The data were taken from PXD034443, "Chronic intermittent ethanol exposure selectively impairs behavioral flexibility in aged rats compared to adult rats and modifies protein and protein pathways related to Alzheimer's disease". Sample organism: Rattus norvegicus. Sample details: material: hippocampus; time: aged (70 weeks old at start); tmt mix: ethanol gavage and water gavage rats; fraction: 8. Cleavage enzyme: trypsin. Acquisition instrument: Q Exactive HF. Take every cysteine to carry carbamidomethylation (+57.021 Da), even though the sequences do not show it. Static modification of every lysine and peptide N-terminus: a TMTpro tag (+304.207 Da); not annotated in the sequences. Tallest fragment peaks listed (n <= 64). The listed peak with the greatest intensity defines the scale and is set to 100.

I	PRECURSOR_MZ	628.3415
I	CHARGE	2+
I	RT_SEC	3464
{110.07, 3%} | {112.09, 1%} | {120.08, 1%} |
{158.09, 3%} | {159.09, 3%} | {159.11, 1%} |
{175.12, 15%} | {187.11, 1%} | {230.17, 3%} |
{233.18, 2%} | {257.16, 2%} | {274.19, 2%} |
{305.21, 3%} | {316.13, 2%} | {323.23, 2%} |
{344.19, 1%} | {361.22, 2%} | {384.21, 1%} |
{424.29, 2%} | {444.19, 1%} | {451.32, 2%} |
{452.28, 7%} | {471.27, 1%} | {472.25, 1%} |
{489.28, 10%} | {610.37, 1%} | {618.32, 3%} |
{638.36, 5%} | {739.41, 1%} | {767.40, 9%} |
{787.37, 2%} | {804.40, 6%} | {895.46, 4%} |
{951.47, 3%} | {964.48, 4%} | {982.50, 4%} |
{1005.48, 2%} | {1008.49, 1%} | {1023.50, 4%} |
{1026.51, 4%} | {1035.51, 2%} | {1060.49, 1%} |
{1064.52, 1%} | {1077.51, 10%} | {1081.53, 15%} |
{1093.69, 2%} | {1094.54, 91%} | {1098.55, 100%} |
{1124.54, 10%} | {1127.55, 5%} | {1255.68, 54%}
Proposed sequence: FWEQSVR (prob. 99%)
Elemental formula: C52[13C]7H87N13[15N]2O15 | Precursor mass error: +0.2 ppm | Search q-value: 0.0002 | Protein: Glucosylceramidase (Gba1, B2RYC9) | Protein's organism: Rattus norvegicus | Order not shown by the fragments: none
Assignments: precursor+ at 1255.68; y1+ at 175.12; y4+ at 489.28; b3+ at 767.40; b1+ at 452.28; y6+ at 804.40; b2+ at 638.36; b5+ at 982.50; b4+ at 895.46; b5-H2O+ at 964.48; y5+ at 618.32; tag ion at 305.21; y1-NH3+ at 158.09; W immonium at 159.09; a1+ at 424.29; y2-NH3+ at 257.16; y2+ at 274.19; y3+ at 361.22; y6-NH3+ at 787.37; F immonium at 120.08; a3+ at 739.41; y4-NH3+ at 472.25; a2+ at 610.37; internal-WEQ at 444.19; y4-H2O+ at 471.27; y3-NH3+ at 344.19; R-NH3 immonium at 112.09